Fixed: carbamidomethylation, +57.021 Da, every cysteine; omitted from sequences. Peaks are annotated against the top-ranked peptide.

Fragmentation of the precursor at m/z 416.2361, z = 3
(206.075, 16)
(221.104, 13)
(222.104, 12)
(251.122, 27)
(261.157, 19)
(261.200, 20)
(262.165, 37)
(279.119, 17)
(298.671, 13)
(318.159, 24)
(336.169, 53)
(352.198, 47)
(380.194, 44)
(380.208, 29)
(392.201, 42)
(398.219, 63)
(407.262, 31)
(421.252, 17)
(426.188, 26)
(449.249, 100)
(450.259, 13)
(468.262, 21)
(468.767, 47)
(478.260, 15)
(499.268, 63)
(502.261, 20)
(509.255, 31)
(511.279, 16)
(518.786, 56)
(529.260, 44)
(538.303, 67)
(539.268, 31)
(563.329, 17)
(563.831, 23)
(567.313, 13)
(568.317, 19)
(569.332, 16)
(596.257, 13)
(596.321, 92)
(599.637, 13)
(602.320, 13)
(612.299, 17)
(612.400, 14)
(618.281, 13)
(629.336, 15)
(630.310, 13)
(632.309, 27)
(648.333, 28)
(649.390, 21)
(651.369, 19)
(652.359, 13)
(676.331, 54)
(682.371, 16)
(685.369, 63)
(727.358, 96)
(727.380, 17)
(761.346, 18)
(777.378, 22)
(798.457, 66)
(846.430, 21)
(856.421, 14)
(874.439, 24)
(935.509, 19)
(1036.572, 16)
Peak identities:
ion	m/z
PTH internal	336.169
THL internal	352.198
LFM internal	392.201
HLF internal	398.219
y3	407.262
a4	421.252
b4	449.249
y7(2+)	468.262
THLF internal	499.268
y8(2+)	518.786
HLFM internal	529.260
y4	538.303
LFMF internal	539.268
y9(2+)	567.313
PTHLF internal	596.321
y5	685.369
PTHLFM internal	727.358
y6	798.457
y7	935.509
y8	1036.572
Call: IPTHLFMFIK (90%)
Modified residues: none
Elemental formula: C62H95N13O12S
Theoretical neutral mass: 1245.6944 Da
Precursor error: -6.3 ppm
Explained intensity: 52%
Bond coverage: 7 of 9
Neutral mass: 1245.686 Da
Order taken from the database: F8-K10

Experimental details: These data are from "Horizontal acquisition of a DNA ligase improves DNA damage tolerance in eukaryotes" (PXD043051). Material from Adineta vaga was analysed. Experimental condition: material: whole animal soluble protein extract. The peptides result from digestion with trypsin. The instrument was timsTOF Pro.